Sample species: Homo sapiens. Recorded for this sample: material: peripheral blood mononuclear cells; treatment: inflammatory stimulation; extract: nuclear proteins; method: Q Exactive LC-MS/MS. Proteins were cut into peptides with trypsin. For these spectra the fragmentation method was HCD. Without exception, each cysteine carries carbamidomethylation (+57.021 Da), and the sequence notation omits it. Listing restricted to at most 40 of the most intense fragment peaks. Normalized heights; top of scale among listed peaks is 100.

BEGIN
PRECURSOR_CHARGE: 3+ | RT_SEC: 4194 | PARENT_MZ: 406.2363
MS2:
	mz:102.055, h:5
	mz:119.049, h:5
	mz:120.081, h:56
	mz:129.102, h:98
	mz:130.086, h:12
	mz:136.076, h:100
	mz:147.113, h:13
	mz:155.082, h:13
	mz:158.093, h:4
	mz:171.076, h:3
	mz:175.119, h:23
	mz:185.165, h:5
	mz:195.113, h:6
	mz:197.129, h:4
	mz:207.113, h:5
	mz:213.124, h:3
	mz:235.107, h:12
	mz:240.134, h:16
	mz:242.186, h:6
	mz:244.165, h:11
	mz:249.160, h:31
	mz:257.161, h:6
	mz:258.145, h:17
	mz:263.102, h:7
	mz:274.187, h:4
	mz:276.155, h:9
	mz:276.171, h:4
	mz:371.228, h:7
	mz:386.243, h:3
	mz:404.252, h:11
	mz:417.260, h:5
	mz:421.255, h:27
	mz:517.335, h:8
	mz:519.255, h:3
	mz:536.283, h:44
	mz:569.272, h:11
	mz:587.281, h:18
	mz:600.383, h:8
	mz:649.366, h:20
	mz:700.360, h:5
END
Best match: KQLTDNLKEK, weak, 50%; [Gln->pyro-Glu]-QAFKELLKEK, weak, 40%
Observed mass: 1215.687 Da
Fragment matches (best match):
102.055  immonium E
120.081  b2-H2O++
129.102  y1-H2O+
130.086  y1-NH3+
147.113  y1+
240.134  b2-NH3+
257.161  b2+
258.145  y2-H2O+
276.155  y2+
371.228  int LKE
386.243  y3-H2O+
404.252  y3+
517.335  y4+
536.283  y9-NH3++
700.360  b6+